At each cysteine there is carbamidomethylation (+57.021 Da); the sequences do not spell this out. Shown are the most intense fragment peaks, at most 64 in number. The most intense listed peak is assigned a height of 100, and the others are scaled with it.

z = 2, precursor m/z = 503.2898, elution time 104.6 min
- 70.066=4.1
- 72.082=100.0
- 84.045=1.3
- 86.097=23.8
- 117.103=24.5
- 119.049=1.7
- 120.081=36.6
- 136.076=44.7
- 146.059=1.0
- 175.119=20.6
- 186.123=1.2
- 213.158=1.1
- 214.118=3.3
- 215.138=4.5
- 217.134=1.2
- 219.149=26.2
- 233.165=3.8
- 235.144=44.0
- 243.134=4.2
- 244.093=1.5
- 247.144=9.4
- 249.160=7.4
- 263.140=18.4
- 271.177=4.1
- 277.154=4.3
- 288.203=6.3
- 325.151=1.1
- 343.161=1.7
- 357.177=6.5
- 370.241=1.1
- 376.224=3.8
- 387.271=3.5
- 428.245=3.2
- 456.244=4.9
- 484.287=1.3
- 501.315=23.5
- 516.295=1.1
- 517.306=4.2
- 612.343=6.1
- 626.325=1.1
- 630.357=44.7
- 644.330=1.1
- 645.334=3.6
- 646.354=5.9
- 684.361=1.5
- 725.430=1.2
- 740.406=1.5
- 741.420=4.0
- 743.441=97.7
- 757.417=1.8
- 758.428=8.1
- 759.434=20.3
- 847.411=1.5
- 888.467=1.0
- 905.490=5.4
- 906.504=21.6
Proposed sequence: VYIETPKR
Conf.: confident
Competing matches: none close
Modifications: none
Mass error: -0.4 ppm
Explained intensity: 71%
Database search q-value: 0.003
Specificity: one end was not made by the enzyme
Interpreted peaks: 175.12 y1, 501.32 y4, 630.36 y5, 743.44 y6, 906.50 y7, 263.14 b2, 376.22 b3, 484.29 y4-NH3, 612.34 y5-H2O, 725.43 y6-H2O, 235.14 a2, 215.14 int IE-CO, 243.13 int IE, 249.16 int YI-CO, 277.15 int YI, 456.24 int ETPK, 70.07 Imm-P, 72.08 Imm-V, 84.05 Imm-E-H2O, 86.10 Imm-L/I, 136.08 Imm-Y

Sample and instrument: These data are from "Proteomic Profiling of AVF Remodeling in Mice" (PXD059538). The specimen is from Mus musculus. Saline-perfused IVC tissue flash-frozen, lysed in RIPA buffer, homogenized on ice, enzymatically digested; LC-MS/MS on Q Exactive HF. Experimental condition: material: inferior vena cava tissue; time: postoperative day 7. The protease here was trypsin. The mass spectrometer used for acquisition was Q Exactive HF.